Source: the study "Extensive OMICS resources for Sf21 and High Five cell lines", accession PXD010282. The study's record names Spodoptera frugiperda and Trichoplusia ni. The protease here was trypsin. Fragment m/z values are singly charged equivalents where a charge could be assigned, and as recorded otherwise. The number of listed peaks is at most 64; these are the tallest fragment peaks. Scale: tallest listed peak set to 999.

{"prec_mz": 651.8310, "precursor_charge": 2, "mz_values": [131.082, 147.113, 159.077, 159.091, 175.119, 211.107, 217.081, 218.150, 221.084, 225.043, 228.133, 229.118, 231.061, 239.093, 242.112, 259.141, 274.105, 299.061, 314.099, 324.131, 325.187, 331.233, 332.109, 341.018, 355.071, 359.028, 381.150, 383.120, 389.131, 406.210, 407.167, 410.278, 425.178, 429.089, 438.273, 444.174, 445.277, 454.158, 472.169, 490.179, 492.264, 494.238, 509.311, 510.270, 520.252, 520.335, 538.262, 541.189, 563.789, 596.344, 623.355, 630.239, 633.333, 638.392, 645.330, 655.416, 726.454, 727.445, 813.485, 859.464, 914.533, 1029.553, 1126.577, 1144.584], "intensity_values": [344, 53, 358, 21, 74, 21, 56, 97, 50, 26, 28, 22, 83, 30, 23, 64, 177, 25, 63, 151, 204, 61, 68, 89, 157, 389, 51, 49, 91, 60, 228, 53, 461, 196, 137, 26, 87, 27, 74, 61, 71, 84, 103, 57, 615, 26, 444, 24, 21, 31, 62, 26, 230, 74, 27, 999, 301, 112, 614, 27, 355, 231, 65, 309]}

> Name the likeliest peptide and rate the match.
1) SADDTSAPLNIAK | 99%

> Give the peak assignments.
y(1) 147.11
y(2) 218.15
y(3) 331.23
y(4) 445.28
y(6) 655.42
y(7) 726.45
y(8) 813.49
y(9) 914.53
y(10) 1029.55
y(11) 1144.58
b(2) 159.08
b(3) 274.11
b(4) 389.13
b(5) 490.18
y(6)-NH3 638.39
y(11)-H2O 1126.58
y(11)-H2O++ 563.79
b(5)-H2O 472.17
b(7)-H2O 630.24
a(2) 131.08
DT internal 217.08
LN internal 228.13
DD internal 231.06
DDT-H2O internal 314.10
PLN internal 325.19
DDT internal 332.11
PLNI internal 438.27
PLNIA internal 509.31

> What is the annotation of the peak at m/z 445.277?
For m/z 445.277, the assignment is y(4): the last 4 residues (NIAK), charge 1+.

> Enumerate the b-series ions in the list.
b2, b3, b4 and b5.

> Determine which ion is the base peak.
Peak at m/z 655.416, assigned y(6): the last 6 residues (PLNIAK), charge 1+.

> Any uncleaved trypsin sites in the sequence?
Missed sites: 0.